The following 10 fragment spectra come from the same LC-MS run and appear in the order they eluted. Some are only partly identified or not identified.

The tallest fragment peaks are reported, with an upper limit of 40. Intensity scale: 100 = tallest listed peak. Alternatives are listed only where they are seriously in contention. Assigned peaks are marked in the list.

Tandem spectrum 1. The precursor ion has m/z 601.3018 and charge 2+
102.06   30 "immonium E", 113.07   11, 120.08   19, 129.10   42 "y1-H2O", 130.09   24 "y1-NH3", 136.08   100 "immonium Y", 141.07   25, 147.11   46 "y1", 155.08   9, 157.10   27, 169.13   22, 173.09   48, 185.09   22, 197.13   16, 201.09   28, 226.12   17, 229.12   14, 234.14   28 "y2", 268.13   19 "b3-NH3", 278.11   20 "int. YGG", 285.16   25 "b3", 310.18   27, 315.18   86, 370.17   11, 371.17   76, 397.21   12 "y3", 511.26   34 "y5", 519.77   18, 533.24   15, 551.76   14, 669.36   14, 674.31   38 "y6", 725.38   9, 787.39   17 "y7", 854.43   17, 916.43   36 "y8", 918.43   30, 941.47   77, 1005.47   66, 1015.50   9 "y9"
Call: NAVEIYGGYSK isolated at M+1
Probability correct: 0.99
Protein: DUF1565 domain-containing protein (TPE_2561, S6A218)
Order taken from the database: N1-A2

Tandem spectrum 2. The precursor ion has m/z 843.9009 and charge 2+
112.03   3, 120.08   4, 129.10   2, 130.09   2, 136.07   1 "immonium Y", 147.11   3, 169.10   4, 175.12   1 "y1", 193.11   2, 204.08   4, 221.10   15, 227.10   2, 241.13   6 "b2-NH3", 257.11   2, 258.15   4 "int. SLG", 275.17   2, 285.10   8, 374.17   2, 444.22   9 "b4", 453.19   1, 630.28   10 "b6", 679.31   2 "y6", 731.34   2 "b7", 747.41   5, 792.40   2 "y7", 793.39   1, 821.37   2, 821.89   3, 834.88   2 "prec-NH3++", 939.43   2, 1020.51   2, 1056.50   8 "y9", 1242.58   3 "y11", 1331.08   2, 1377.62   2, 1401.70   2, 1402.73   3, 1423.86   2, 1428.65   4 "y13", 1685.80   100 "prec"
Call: TRADADTYISLGC(cam)SR isolated at M+1
Probability correct: 0.99
Protein: Deoxyribose-phosphate aldolase (deoC, S5ZSM3)
Order taken from the database: T1-R2, A3-D4, A5-D6, S10-S14

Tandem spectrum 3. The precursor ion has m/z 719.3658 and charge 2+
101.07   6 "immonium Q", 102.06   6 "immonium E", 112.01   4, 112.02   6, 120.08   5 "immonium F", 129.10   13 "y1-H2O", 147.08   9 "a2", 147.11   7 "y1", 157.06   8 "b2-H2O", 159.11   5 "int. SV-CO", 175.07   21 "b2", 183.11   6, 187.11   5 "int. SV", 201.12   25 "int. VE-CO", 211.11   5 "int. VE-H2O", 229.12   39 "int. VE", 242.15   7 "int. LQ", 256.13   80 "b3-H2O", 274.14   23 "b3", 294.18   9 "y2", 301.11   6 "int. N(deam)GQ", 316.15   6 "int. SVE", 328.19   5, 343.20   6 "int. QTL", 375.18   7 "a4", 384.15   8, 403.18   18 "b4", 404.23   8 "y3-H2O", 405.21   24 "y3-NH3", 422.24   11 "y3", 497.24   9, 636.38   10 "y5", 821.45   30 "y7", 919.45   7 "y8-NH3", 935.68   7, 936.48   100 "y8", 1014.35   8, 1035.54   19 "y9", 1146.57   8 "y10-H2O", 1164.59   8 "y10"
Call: SSVEVN(deam)GQTLQFK
Probability correct: 0.99
Protein: Dihydrolipoyl dehydrogenase (lpdA, S5ZZX2)
Order taken from the database: G7-Q8, T9-L10

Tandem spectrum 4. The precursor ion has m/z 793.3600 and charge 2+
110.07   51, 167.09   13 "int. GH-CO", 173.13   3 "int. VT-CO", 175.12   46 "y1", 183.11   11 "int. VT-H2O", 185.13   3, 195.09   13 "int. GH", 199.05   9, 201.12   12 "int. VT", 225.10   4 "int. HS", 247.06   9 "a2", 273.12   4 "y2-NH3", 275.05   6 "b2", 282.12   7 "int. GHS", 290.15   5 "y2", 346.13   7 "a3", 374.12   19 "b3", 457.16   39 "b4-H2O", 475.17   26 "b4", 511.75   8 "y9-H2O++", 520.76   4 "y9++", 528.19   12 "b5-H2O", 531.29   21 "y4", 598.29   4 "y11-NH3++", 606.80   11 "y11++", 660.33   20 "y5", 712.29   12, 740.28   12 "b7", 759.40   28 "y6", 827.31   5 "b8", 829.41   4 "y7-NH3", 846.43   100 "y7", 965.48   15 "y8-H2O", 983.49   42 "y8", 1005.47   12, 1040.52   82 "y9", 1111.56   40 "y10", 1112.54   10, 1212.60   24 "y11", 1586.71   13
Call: C(pyrocam)MVTAGHSVEQLDR
Probability correct: 0.75

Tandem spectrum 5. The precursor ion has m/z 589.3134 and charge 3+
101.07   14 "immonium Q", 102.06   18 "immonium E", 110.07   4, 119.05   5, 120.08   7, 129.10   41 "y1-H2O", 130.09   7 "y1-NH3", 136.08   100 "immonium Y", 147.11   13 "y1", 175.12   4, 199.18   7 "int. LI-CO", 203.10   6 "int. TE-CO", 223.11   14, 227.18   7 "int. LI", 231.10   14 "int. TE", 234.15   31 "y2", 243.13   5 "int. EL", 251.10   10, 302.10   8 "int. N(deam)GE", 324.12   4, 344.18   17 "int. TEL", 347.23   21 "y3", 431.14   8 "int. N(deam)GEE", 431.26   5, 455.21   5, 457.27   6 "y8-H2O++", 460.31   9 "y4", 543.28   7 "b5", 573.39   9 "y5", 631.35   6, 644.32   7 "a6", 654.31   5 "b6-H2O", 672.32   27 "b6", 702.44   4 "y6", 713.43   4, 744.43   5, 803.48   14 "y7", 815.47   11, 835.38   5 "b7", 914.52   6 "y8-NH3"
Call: KLN(deam)GEEYQTELIISK
Probability correct: 0.95
Protein: Betaine reductase complex component B subunitgamma (TPE_0062, S5ZRD6)
Order taken from the database: K1-E5

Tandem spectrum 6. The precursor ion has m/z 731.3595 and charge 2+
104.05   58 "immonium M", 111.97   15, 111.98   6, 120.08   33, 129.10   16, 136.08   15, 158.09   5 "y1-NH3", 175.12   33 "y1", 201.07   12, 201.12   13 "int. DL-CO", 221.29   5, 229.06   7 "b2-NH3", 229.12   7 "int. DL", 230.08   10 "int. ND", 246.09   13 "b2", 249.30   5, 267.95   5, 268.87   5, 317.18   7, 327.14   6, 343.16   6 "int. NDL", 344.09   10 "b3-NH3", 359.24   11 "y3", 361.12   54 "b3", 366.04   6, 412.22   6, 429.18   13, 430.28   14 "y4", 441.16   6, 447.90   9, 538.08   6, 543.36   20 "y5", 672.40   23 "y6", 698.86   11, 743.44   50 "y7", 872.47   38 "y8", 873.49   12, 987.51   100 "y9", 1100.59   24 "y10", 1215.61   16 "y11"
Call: MNDLDEAELAAIR isolated at M+1
Probability correct: 0.99
Protein: Small ribosomal subunit protein uS13 (rpsM, S5ZXB3)
Order taken from the database: M1-N2, A11-I12

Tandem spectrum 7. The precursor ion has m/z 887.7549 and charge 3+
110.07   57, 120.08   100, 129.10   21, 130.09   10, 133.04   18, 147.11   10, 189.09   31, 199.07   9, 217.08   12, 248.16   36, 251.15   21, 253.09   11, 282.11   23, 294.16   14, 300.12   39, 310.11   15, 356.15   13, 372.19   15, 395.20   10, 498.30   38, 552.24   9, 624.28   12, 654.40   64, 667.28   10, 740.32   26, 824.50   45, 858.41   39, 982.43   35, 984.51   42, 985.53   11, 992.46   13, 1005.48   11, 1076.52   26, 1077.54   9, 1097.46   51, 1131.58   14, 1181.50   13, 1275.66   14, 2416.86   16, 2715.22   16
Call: unidentified

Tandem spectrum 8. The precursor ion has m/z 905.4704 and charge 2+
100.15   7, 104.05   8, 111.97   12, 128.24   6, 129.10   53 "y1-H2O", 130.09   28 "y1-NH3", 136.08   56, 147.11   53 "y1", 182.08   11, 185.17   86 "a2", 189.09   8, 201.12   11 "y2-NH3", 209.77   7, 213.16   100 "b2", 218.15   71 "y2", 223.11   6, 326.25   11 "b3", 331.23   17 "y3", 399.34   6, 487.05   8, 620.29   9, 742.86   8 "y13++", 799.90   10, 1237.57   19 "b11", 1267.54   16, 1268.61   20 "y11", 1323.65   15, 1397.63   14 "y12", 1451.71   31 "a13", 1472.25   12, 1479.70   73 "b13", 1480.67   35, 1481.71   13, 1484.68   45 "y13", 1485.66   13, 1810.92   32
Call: VLISEC(cam)IEPSSIEIAK plus a sodium ion in place of a proton (+21.982 Da), site not determined
Probability correct: 0.90
Protein: Glycine dehydrogenase subunit 1 (gcvP1, S5ZVJ8)

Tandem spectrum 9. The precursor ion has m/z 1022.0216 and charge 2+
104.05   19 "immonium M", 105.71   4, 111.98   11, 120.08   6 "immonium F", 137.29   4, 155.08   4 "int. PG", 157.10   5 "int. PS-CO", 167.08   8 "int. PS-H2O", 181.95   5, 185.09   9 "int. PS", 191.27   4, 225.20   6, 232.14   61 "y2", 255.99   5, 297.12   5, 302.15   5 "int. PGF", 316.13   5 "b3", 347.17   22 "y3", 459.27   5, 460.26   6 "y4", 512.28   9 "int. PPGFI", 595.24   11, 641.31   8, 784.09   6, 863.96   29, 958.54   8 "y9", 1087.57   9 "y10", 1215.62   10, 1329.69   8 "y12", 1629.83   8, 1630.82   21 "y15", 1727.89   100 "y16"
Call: MPSPPGFIEEGSQIIIN(deam)GR
Probability correct: 0.90
Protein: Oligopeptide/dipeptide ABC transporter ATP-binding protein (TPE_2511, S6A1Y3)
Order taken from the database: M1-S3, P5-F7, I8-E9, G11-I15, G18-R19

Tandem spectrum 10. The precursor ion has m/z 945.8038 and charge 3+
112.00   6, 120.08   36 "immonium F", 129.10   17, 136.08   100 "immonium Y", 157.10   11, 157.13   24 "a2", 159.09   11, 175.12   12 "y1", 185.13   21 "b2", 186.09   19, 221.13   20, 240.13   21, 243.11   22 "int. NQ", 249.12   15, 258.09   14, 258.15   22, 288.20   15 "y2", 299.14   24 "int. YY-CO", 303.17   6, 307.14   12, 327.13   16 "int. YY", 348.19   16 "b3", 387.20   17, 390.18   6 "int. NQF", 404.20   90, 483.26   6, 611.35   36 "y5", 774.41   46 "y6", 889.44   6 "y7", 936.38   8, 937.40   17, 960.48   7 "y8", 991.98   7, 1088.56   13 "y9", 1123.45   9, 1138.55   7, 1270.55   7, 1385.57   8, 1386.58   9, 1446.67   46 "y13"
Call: AIYYVNQFFAGIGGEDKADYPPEIR isolated at M+2
Probability correct: 0.90
Protein: Betaine reductase complex component B subunitgamma (TPE_0062, S5ZRD6)
Order taken from the database: A1-I2, Y4-I12, G13-D16, P21-E23

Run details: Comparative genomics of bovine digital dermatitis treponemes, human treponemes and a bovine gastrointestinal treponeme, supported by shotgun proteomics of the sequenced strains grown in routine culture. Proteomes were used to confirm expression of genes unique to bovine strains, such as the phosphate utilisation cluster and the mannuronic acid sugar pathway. Sample conditions: organism: Treponema pedis; material: cell pellet. The protease here was trypsin. Source instrument: Q Exactive.